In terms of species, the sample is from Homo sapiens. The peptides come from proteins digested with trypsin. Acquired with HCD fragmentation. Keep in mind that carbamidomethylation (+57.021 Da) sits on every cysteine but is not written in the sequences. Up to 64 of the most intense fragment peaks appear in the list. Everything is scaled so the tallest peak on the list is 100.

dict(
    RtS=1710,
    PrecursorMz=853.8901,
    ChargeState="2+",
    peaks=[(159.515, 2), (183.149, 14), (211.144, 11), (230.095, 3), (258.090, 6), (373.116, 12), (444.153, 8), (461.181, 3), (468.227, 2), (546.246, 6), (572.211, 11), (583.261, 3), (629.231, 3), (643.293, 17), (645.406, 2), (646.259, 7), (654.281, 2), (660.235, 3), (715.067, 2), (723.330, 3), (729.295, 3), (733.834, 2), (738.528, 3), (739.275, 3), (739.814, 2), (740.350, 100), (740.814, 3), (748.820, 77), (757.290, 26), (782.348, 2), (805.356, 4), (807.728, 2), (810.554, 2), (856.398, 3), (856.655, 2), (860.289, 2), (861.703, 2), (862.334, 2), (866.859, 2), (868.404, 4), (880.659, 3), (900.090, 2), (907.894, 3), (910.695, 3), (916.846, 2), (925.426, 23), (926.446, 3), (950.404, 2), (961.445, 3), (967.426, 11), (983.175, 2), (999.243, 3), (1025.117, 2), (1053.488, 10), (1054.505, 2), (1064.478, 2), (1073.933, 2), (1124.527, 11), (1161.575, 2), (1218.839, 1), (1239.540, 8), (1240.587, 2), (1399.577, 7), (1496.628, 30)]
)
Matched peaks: 546.246 [y4+], 643.293 [y5+], 740.350 [y6+], 868.404 [y7+], 925.426 [y8+], 1053.488 [y9+], 1124.527 [y10+], 1239.540 [y11+], 1399.577 [y12+], 1496.628 [y13+], 748.820 [y13++], 805.356 [y14++], 211.144 [b2+], 468.227 [b4+], 583.261 [b5+], 654.281 [b6+], 782.348 [b7+], 967.426 [b9+], 1064.478 [b10+], 723.330 [y6-NH3+], 739.814 [y13-H2O++], 950.404 [b9-NH3+], 1240.587 [b12-H2O+], 183.149 [a2+], 230.095 [int. PC-CO], 258.090 [int. PC], 373.116 [int. PCD], 444.153 [int. PCDA], 572.211 [int. PCDAQ], 629.231 [int. PCDAQG]
Shortlist: {"PLPCDAQGQPPPCNR": 0.99}
Modifications: only the fixed ones
Chemical formula: C70H111N23O23S2
Calculated mass: 1705.7665 Da
Share of listed intensity explained: 79%
Backbone bonds with an ion: 11 of 14
Source protein: Mucin-5B (MUC5B, Q9HC84)
Protein's organism: Homo sapiens
Residues whose order the peaks leave open: P12-R15